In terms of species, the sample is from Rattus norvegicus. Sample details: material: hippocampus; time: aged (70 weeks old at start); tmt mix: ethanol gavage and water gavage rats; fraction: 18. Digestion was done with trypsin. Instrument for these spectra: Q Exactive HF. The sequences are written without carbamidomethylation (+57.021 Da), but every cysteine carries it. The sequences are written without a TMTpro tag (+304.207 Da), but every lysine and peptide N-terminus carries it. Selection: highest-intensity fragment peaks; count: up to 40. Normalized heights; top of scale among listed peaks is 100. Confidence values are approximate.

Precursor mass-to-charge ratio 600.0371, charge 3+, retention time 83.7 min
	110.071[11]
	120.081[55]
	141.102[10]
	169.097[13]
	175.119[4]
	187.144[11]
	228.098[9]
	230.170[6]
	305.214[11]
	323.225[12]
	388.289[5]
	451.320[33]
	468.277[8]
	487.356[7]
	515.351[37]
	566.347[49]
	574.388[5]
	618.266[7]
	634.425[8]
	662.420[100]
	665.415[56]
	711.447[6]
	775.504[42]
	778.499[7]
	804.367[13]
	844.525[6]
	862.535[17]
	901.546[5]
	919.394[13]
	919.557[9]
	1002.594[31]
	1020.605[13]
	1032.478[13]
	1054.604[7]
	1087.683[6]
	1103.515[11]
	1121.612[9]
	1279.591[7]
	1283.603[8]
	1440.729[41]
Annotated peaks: 451.320 y1, 566.347 y2, 665.415 y3, 778.499 y4, 515.351 b2, 662.420 b3, 775.504 b4, 862.535 b5, 919.557 b6, 1020.605 b7, 844.525 b5-H2O, 901.546 b6-H2O, 1002.594 b7-H2O, 487.356 a2, 634.425 a3, 120.081 imm(F), 305.214 tag ion
Candidate: PIFISGTIVDK [99%]
Molecular formula: C72[13C]14H142N14[15N]4O22
Explained intensity: 67%
Bond coverage: 9 of 10
Measured neutral mass: 1797.089 Da